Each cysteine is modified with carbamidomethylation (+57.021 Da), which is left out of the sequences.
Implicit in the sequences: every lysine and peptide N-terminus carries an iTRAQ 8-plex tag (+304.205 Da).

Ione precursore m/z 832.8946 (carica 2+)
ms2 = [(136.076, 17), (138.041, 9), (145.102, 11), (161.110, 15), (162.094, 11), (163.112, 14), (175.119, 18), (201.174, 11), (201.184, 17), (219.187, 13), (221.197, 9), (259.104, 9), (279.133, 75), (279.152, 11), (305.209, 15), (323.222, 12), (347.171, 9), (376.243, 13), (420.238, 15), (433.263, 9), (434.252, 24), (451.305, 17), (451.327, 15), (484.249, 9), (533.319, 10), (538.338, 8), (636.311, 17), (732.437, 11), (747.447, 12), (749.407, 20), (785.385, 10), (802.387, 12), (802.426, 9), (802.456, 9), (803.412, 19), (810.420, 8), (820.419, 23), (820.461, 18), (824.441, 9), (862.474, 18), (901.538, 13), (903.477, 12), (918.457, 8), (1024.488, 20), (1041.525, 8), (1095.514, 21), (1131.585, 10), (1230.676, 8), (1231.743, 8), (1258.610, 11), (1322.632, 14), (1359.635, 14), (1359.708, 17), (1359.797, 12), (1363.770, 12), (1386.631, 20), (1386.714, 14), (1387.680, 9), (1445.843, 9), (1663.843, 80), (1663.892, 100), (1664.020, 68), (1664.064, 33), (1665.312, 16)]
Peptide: DSEIAM[Oxidation]GAYQPY
Confidence: confident
Modified residues: oxidation on M6
Chemical formula: C66[13C]7H109N16[15N]O25S
Monoisotopic mass: 1663.7706 Da
Error: +2.4 ppm
Explained intensity: 21%
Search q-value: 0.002
Precursor neutral mass: 1663.775 Da
Residues the ladder does not order: S2-E3, A5-G7, P11-Y12
Peak annotations: 136.076 is immonium Y | 279.133 is y2 | 305.209 is cleaved tag | 420.238 is b1 | 636.311 is b3 | 749.407 is b4 | 802.426 is b5-H2O | 1024.488 is b7 | 1095.514 is b8 | 1258.610 is b9 | 1386.631 is b10

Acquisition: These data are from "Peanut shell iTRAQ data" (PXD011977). The sample derives from Arachis hypogaea. Sample details: run type: fraction series; material: shell; extract: high-pH reversed-phase peptide fraction; itraq channels: mixed treatment conditions. The digest was prepared with trypsin. The peptides were measured on TripleTOF 5600.